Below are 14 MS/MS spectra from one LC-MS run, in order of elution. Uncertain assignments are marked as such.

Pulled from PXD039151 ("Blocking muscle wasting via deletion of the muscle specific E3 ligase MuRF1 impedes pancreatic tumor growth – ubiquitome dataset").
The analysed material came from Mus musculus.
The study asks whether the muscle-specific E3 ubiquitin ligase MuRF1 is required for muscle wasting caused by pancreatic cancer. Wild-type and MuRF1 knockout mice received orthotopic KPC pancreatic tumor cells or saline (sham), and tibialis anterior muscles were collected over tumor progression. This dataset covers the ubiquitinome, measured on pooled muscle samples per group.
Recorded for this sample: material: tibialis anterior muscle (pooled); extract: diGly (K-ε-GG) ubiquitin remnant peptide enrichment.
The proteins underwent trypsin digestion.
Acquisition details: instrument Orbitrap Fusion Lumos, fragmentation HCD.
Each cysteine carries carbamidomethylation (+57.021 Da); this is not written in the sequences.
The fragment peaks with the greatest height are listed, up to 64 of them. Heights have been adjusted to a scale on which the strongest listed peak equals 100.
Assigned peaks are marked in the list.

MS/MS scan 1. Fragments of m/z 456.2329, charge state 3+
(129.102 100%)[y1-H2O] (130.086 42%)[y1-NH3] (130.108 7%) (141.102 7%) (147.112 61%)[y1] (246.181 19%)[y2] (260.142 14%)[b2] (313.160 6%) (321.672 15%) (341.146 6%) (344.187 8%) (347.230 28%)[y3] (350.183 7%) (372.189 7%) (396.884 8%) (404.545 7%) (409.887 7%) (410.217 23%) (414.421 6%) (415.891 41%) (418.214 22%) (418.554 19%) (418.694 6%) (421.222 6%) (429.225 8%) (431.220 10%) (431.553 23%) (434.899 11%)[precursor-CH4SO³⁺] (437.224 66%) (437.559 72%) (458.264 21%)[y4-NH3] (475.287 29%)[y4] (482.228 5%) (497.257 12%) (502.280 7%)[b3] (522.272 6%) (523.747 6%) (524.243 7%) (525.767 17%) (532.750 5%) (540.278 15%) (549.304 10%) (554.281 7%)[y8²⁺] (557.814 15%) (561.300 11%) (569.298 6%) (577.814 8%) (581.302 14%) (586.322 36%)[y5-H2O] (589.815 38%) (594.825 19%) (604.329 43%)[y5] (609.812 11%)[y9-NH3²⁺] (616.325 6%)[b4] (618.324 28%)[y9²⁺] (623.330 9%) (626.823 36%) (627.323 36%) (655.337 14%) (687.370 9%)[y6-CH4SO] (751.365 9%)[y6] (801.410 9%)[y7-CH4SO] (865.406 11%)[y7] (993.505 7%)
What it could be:
- MKK[GG]NM[Oxidation]EQTVK - 55%
- MK[GG]KNM[Oxidation]EQTVK - 45%
Measured neutral mass: 1365.677 Da

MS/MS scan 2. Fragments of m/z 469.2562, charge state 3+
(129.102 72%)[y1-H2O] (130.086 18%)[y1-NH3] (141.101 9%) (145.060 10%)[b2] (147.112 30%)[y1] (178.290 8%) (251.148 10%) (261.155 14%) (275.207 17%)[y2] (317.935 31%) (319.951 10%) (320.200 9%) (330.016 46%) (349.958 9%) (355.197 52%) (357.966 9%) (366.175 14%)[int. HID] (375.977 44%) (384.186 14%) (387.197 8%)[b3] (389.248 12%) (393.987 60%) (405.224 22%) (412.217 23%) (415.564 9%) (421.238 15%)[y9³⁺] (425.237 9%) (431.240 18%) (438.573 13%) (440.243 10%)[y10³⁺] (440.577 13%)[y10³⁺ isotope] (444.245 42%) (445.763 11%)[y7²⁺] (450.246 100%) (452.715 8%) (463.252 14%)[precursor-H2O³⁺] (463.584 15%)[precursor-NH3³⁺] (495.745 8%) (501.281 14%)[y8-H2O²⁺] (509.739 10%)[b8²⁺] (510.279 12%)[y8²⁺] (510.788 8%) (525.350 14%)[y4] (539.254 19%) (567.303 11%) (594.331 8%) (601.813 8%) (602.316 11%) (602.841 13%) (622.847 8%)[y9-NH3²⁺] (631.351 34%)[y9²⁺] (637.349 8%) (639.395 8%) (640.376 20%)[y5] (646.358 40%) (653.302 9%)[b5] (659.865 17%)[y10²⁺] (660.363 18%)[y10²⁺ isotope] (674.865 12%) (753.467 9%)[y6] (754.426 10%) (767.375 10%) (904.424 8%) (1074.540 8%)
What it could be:
- SGK[GG]EHIDHIKK - 95%
Molecular formula: C60H100N20O19; Measured neutral mass: 1404.747 Da

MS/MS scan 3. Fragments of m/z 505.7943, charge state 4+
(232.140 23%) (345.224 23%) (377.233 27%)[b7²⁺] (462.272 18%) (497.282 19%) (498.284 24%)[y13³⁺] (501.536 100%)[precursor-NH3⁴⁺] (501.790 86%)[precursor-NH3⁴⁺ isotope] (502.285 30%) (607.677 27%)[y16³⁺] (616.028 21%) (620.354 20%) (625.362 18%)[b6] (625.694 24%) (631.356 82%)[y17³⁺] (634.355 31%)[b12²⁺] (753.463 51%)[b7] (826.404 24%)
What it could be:
- KAEAKPKDEAAKPK[GG]GPIK - 80%
- KAEAKPKDEAAKPKGPIK[GG] - 5%
Measured neutral mass: 2019.148 Da

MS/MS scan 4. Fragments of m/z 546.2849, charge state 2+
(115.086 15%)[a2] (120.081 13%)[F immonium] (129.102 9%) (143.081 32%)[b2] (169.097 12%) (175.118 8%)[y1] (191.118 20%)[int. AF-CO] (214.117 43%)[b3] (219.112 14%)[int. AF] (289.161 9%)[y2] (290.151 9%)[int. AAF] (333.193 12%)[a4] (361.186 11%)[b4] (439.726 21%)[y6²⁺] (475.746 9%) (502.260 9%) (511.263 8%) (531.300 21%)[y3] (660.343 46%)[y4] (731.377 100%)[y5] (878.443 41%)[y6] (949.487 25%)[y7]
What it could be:
- AAAFAEK[GG]NR - 99%
Molecular formula: C46H74N16O15; Measured neutral mass: 1090.555 Da

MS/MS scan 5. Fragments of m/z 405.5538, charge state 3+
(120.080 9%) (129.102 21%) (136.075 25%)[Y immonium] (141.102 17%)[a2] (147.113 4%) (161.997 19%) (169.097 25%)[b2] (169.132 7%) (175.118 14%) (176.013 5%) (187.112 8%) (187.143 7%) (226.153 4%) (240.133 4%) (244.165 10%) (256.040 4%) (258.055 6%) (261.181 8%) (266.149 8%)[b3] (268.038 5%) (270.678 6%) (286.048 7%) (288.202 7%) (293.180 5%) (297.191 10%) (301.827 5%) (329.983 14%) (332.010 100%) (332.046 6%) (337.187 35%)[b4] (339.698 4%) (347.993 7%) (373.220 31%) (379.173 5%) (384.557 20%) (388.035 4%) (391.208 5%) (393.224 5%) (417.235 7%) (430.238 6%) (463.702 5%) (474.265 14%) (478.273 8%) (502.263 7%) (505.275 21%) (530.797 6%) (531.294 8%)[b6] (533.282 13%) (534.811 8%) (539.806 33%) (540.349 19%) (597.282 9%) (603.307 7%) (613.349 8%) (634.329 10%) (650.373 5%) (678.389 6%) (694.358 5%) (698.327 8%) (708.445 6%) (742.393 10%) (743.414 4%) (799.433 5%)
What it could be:
- PAPAPPLYSSLT selected as M+1 - 45%
- APAPPAMHAVPR - 15%
Measured neutral mass: 1213.640 Da (M+1 peak)

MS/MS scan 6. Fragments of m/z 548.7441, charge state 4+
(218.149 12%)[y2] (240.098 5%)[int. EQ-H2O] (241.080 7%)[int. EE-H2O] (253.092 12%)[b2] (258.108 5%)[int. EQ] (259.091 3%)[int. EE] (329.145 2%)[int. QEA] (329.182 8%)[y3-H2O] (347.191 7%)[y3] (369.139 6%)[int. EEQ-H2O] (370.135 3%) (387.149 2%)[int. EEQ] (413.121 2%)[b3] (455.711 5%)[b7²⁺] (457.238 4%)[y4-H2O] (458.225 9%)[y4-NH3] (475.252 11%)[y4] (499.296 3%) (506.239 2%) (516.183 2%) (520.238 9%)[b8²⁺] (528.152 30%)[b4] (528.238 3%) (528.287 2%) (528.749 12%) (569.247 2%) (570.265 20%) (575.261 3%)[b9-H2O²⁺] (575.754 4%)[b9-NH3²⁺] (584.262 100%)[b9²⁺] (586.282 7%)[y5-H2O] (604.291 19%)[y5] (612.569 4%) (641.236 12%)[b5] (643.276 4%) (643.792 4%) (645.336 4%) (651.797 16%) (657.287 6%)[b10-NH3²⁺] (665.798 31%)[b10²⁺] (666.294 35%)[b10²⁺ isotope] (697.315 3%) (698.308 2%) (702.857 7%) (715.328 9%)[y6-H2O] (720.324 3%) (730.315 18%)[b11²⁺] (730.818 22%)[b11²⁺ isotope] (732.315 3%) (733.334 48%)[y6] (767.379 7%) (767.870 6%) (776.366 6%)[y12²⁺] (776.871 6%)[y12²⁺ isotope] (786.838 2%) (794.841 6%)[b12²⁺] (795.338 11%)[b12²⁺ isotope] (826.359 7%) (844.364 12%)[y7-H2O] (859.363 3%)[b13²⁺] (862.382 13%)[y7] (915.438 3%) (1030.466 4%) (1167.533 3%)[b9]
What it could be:
- HDCDLLREQYEEEQEAK - 99%
Molecular formula: C90H138N26O36S; Measured neutral mass: 2190.947 Da

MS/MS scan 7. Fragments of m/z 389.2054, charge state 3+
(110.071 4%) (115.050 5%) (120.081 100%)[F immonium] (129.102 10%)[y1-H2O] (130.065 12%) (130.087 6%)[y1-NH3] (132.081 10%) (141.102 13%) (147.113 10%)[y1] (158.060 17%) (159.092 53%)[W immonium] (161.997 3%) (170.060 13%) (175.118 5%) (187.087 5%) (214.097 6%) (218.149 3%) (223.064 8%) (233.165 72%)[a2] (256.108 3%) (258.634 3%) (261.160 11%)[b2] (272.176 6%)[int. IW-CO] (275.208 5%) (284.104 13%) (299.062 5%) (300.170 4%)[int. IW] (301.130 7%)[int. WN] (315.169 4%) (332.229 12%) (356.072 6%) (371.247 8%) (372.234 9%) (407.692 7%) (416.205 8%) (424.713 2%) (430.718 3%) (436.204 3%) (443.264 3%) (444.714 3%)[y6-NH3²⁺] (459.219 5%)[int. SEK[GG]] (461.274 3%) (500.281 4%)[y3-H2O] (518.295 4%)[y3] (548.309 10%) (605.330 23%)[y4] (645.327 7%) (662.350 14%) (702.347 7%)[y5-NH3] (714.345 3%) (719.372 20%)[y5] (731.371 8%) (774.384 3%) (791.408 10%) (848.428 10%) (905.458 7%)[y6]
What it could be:
- FIWNSEK[GG]K - 98%
Molecular formula: C54H80N14O15; Measured neutral mass: 1164.594 Da

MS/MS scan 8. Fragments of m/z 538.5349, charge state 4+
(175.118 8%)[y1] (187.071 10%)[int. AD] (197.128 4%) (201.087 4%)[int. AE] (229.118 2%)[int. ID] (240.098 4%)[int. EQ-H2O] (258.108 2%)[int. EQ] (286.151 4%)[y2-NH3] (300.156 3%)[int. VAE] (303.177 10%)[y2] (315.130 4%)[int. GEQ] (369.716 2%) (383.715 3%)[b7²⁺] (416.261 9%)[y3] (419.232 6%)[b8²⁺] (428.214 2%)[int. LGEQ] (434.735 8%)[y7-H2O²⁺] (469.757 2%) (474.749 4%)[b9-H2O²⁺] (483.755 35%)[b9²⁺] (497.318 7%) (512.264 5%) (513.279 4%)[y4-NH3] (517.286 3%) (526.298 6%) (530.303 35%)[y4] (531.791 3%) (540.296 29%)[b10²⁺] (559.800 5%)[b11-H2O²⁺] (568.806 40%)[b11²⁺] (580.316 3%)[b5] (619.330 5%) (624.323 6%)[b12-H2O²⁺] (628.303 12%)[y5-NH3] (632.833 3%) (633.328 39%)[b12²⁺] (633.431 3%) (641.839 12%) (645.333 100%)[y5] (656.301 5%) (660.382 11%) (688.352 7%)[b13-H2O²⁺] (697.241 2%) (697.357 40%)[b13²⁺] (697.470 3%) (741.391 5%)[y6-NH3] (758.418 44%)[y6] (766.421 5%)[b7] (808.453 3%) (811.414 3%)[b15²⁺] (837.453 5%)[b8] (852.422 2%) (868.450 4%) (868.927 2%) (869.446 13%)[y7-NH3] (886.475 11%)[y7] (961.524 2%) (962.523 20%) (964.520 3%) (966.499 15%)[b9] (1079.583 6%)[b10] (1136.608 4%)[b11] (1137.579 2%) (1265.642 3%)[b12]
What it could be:
- KKHADSVAELGEQIDNLQR - 99%
Molecular formula: C90H151N29O32; Measured neutral mass: 2150.110 Da

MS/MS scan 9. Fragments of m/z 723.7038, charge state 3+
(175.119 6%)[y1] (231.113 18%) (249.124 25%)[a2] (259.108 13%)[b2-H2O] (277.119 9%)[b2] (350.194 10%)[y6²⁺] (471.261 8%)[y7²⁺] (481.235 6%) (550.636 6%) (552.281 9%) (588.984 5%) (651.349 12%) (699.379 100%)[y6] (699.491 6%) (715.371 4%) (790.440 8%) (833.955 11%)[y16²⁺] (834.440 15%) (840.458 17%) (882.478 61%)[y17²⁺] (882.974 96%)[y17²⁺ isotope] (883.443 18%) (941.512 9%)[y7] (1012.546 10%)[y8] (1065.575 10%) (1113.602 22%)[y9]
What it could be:
- EFEPPSAGAAVTAK[GG]PGQEIR - 90%
Molecular formula: C94H149N27O32; Measured neutral mass: 2168.090 Da

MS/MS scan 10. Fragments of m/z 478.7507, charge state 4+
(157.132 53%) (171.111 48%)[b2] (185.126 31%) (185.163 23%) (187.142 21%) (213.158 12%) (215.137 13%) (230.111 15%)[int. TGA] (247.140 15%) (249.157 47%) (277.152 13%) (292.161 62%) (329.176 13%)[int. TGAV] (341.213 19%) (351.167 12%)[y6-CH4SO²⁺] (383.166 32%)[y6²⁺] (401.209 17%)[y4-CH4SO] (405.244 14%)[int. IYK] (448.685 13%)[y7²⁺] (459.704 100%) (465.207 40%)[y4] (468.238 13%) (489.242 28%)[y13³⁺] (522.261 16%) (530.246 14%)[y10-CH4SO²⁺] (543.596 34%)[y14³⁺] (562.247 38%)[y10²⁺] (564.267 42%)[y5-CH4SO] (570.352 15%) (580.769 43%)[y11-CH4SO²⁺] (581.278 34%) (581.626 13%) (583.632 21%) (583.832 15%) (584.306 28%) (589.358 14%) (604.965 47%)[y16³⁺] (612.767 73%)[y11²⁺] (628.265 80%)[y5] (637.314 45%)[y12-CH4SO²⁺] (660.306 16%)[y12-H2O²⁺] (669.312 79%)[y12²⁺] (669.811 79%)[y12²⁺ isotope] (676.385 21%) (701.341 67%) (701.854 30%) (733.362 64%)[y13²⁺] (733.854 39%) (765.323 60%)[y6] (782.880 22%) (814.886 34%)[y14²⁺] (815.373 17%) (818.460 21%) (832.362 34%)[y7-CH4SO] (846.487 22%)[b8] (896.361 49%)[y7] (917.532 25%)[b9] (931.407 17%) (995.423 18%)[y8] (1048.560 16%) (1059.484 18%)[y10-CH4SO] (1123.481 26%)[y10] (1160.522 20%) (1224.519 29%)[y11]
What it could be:
- VAIYKLTGAVMHYGNM[Oxidation]K - 99%
Molecular formula: C86H138N22O23S2; Measured neutral mass: 1910.974 Da

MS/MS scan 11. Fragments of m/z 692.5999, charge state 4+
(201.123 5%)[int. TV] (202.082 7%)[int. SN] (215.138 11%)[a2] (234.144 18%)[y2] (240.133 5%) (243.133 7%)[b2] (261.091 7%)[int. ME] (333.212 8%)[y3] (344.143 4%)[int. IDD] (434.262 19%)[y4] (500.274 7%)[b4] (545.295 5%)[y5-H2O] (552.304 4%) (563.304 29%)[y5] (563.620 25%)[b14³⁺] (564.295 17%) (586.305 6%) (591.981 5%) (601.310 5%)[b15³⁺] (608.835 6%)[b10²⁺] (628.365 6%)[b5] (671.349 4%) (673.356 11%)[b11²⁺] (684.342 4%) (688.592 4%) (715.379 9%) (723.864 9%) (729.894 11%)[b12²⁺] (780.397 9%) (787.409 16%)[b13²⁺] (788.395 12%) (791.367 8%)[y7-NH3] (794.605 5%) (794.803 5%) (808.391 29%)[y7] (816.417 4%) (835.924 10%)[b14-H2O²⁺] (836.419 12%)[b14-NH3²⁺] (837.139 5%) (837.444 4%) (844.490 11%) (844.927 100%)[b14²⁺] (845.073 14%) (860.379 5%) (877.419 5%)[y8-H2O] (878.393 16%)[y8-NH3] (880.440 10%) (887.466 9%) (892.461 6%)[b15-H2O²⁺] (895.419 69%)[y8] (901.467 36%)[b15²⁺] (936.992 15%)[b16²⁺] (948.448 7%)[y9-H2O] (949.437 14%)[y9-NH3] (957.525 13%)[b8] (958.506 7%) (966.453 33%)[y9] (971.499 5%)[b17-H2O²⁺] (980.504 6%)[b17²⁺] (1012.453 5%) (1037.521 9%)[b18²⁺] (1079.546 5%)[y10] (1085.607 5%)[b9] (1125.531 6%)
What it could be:
- LEKEKSELKMEIDDLASNMETVSK - 99%
Molecular formula: C116H199N29O44S2; Measured neutral mass: 2766.370 Da

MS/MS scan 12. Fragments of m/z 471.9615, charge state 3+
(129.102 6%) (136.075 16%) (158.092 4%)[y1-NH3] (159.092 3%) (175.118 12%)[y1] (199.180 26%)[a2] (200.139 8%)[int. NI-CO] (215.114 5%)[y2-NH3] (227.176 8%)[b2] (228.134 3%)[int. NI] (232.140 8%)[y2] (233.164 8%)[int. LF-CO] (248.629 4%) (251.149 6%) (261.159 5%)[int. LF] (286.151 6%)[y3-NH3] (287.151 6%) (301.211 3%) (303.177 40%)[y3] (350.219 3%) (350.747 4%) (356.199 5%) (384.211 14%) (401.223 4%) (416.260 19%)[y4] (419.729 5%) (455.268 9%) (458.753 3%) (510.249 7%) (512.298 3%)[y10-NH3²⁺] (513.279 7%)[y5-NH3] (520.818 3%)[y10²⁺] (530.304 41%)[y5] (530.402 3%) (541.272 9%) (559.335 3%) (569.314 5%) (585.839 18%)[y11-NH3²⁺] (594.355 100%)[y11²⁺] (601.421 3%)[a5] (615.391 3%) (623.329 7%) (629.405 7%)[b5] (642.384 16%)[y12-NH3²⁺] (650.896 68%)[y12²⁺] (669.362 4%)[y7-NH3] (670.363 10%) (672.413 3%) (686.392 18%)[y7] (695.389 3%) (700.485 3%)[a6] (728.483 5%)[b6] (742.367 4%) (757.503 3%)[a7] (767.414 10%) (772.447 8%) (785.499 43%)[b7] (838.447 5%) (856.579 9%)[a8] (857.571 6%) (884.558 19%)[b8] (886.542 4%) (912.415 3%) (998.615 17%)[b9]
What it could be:
- ILFRVVGVNIAGR - 99%
Molecular formula: C65H112N20O15; Measured neutral mass: 1412.863 Da

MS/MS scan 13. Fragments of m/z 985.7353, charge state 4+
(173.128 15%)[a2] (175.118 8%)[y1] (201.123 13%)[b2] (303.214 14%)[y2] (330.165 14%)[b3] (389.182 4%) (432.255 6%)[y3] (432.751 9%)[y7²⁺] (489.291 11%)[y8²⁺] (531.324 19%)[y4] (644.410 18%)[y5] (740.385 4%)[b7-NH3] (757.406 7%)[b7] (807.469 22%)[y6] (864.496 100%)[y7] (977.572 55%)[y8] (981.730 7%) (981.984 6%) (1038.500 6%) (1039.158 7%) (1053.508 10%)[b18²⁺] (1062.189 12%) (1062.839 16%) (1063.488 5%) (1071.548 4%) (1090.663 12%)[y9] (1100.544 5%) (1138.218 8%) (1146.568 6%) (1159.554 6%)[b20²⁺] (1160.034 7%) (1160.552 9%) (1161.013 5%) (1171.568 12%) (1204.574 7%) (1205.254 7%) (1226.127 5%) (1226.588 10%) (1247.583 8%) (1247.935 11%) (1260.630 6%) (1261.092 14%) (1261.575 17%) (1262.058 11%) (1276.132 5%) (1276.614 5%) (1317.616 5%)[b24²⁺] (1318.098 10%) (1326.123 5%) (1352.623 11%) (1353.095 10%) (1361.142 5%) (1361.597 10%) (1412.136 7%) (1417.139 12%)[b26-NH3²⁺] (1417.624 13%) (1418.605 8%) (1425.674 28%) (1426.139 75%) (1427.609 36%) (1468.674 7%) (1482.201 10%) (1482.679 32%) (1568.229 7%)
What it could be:
- SLEVTNIAKDSMTVCWNRPDSDGGSEIIGYIVEKR - 99%
Molecular formula: C168H271N47O58S2; Measured neutral mass: 3938.912 Da

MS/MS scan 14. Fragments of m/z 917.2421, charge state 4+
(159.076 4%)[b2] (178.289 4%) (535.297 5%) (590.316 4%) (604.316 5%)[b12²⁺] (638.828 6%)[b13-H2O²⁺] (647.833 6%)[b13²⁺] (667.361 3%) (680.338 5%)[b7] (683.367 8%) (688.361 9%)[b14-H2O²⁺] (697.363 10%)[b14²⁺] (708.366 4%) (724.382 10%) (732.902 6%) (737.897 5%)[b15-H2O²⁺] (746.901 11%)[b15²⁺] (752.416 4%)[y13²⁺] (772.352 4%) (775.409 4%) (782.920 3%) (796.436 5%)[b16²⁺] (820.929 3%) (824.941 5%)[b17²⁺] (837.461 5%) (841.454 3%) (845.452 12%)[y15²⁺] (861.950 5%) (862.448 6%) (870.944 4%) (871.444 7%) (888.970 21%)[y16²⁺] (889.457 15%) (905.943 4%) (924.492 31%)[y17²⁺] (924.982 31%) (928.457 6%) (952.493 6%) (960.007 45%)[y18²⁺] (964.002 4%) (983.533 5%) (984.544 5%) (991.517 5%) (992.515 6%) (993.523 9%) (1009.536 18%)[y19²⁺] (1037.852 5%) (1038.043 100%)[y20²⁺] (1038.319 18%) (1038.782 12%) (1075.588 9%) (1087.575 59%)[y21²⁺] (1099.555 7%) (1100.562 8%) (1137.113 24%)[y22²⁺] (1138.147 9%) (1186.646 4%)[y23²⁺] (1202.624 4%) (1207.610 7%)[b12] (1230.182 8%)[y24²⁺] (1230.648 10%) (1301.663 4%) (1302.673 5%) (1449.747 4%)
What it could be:
- SALEAAHKGWGVSVVVGVAASGEEISTRPFQLVTGR - 90%
Molecular formula: C162H261N47O50; Measured neutral mass: 3664.939 Da